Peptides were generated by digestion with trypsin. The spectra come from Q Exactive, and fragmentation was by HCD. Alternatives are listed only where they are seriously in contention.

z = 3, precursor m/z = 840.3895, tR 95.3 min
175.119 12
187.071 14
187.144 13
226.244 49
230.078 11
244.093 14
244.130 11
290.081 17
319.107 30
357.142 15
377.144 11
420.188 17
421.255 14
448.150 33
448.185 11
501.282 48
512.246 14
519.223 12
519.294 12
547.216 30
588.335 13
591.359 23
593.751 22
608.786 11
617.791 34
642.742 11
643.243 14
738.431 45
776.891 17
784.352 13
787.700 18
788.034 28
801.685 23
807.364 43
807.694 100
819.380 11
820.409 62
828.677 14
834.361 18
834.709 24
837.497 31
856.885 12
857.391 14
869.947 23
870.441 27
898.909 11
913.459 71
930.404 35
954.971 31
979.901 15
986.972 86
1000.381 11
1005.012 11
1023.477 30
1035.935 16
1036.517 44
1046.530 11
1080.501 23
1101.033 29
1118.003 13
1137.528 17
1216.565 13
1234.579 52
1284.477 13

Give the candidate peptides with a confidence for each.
{"TGC[Carbamidomethyl]EVM[Oxidation]SVSNDDENKVFGIVFR": "99%"}

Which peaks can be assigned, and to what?
175.119 y1 | 319.107 b3 | 421.255 y3 | 448.150 b4 | 519.223 a5 | 547.216 b5 | 591.359 y5 | 738.431 y6 | 776.891 y13²⁺ | 787.700 y20³⁺ | 788.034 y20³⁺ isotope | 820.409 y14²⁺ | 834.709 prec-NH3³⁺ | 837.497 y7 | 869.947 y15²⁺ | 870.441 y15²⁺ isotope | 913.459 y16²⁺ | 954.971 y17-CH4SO²⁺ | 986.972 y17²⁺ | 1036.517 y18²⁺ | 1101.033 y19²⁺